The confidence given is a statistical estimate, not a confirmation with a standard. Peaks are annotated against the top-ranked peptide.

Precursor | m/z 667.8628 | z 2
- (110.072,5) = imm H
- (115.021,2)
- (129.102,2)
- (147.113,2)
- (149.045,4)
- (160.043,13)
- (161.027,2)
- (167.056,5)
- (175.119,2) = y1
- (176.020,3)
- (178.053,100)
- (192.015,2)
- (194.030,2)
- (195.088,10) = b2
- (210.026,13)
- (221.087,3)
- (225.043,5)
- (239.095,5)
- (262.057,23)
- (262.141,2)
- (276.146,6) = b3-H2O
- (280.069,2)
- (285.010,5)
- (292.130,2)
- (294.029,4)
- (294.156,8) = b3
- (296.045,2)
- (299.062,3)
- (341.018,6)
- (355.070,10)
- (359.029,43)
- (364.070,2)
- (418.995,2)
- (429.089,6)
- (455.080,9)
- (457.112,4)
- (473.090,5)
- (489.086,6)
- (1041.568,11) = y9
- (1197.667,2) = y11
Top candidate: HGVPLADQTLQR
Confidence in the match: 0.90
PTMs: none; Elemental formula: C57H95N19O18; Theoretical neutral mass: 1333.7102 Da; Mass error: +0.6 ppm; Share of listed intensity explained: 12%

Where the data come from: The protease here was trypsin. Spectra from Orbitrap Fusion. The peak lists were processed by MaxQuant, which moves fragments of known charge to their 1+ m/z.